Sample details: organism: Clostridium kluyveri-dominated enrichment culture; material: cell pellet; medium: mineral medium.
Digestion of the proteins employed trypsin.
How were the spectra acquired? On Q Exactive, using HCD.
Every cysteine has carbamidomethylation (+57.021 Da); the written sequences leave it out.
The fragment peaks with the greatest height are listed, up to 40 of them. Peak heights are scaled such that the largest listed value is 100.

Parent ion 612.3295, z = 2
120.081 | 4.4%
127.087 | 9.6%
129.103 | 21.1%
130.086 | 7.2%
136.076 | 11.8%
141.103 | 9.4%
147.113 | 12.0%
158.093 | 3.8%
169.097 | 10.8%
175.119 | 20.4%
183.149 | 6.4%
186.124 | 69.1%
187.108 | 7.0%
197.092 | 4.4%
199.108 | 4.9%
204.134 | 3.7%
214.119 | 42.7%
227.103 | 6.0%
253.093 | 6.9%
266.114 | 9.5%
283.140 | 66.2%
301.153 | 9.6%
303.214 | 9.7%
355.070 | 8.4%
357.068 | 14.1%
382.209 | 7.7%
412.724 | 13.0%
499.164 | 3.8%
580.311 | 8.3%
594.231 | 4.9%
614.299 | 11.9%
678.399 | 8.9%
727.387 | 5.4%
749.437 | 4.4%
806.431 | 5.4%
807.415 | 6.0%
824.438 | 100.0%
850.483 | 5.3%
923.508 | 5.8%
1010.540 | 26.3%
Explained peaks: {"824.44": "y8+", "186.12": "a2+", "283.14": "b3-H2O+", "214.12": "b2+", "1010.54": "y10+", "175.12": "y1+", "412.72": "y8++", "614.30": "y6+", "169.10": "internal-VS-H2O", "301.15": "b3+", "382.21": "b4-H2O+", "187.11": "internal-VS", "807.42": "y8-NH3+", "923.51": "y9+", "806.43": "y8-H2O+", "727.39": "y7+", "197.09": "b2-NH3+", "158.09": "y1-NH3+"}
Proposed peptide: NVSVPLGSSAHR
Certainty: high, 99%
Other possibilities: none in contention
Modifications: none
Chemical formula: C51H86N18O17
Explained intensity: 70%
Backbone bonds with an ion: 6 of 11
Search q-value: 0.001
Observed mass: 1222.644 Da